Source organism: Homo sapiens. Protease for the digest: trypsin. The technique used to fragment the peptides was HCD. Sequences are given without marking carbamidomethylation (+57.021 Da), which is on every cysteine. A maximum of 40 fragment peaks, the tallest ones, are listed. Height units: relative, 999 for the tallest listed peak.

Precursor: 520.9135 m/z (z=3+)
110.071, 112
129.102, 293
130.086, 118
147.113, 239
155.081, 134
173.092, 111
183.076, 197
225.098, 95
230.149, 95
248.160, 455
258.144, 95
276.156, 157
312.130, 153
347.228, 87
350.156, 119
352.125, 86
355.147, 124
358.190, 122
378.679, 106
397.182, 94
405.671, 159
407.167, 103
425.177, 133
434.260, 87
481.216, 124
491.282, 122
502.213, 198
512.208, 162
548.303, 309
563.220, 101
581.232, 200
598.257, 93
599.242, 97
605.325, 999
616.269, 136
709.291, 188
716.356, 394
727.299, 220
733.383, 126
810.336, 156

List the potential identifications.
[Acetyl]-ASSHSSQTQGGGSVTK (99%)

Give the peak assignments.
605.325  y7
248.160  y2
716.356  y8-NH3
548.303  y6
129.102  y1-H2O
147.113  y1
727.299  b7
581.232  b6-H2O
183.076  b2-H2O
709.291  b7-H2O
512.208  b5
405.671  b8-H2O^2
810.336  b8-H2O
312.130  internal SSH
425.177  b4
733.383  y8
355.147  b7-H2O^2
491.282  y5
358.190  y8-H2O^2
130.086  y1-NH3
110.071  imm(H)
173.092  a2
407.167  b4-H2O
599.242  b6
230.149  y2-H2O
225.098  internal SH
397.182  a4
434.260  y4
347.228  y3

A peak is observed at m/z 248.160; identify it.
Assignment for m/z 248.160: y2, i.e. the last 2 residues (TK), charge 1+.

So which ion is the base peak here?
The ion at m/z 605.325 is y7, corresponding to the last 7 residues (GGGSVTK), charge 1+.

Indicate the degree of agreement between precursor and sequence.
Using the theoretical m/z of 520.9131, one obtains an error of +0.7 ppm.

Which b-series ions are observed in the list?
b4, b5, b6 and b7.